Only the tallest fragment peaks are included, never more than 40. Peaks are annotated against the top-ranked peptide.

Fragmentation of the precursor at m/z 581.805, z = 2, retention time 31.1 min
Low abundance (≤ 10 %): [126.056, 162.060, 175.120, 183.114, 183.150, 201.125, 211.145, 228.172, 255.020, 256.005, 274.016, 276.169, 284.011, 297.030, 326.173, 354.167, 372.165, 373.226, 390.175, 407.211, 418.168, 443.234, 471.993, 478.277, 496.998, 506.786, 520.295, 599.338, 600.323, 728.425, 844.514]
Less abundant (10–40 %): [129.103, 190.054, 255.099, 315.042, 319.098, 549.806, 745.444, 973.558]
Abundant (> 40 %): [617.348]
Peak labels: y1 +R (175.120) | y2 +T (276.169) | y3 +M (407.211) | y4 +I (520.295) | y5 +P (617.348) | y6 +K (745.444) | y6(2+) (373.226) | y7 +V (844.514) | y8 +E (973.558) | b1 +[+42.0106]-M[+15.9949] (190.054) | b2 +E (319.098) | b3 +V (418.168) | y5-H2O (599.338) | y5-NH3 (600.323) | y6-NH3 (728.425) | y8-H2O(2+) (478.277) | b2-CH4SO (255.099) | b3-CH4SO (354.167) | a1 (162.060) | a3 (390.175) | p-CH4SO(2+) (549.806) | internal-PI-CO (183.150) | internal-PI (211.145) | internal-VK (228.172) | internal-PIMT (443.234)
Interpretation: [+42.0106]-M[+15.9949]EVKPIMTR (0.99)
Mods: acetylation on the N-terminus and oxidation on M1
Formula: C49H87N13O15S2
Share of listed intensity explained: 78%
Bond coverage: 8 of 8
Source protein: Sin3 histone deacetylase corepressor complex component SDS3 (SUDS3, Q9H7L9)
Residues: 175-183
Observed mass: 1161.595 Da
Order not shown by the fragments: none

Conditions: Sample from Homo sapiens. Fragmentation used: HCD.